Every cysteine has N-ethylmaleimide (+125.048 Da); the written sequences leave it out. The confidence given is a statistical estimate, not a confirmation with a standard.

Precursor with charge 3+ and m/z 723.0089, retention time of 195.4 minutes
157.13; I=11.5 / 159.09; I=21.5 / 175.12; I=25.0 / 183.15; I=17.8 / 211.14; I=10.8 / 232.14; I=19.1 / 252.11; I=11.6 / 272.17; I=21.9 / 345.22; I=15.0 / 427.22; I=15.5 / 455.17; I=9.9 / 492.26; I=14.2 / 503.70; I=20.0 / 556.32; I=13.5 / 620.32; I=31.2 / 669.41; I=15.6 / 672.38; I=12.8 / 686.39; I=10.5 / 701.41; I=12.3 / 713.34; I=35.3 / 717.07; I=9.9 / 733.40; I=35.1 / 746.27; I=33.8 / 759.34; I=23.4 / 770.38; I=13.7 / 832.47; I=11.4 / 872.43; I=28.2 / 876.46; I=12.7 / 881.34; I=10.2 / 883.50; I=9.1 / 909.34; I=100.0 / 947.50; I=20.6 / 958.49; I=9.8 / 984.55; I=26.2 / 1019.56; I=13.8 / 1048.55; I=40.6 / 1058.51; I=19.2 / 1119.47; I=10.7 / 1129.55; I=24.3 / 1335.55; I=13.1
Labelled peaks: 909.34 -> b7, 1048.55 -> y9, 733.40 -> y6, 746.27 -> b6, 620.32 -> y5, 984.55 -> y9-64, 175.12 -> y1, 947.50 -> y8, 503.70 -> b8^2, 232.14 -> y2, 183.15 -> PI-28 internal, 669.41 -> y6-64, 427.22 -> PITD internal, 345.22 -> y3, 492.26 -> y4, 556.32 -> y5-64, 1335.55 -> b11, 252.11 -> b2, 832.47 -> y7, 211.14 -> PI internal, 1119.47 -> b9, 881.34 -> a7, 455.17 -> b7^2, 883.50 -> y8-64
Candidate peptides:
1) NHSYEDYPITDVLQM(ox)IGR: firm, 99%
Monoisotopic mass: 2166.0052 Da; Precursor mass error: -0.1 ppm; Bond coverage: 13 of 17; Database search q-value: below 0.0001; Taxon: Drosophila melanogaster; Measured neutral mass: 2166.005 Da

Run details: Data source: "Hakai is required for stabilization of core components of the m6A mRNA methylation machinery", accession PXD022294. The biological material was derived from Drosophila melanogaster. Recorded for this sample: strain: S2R+; material: cells; genotype: control knockdown (lacZ dsRNA). Digestion was done with trypsin. Recorded with HCD fragmentation (instrument: Q Exactive Plus).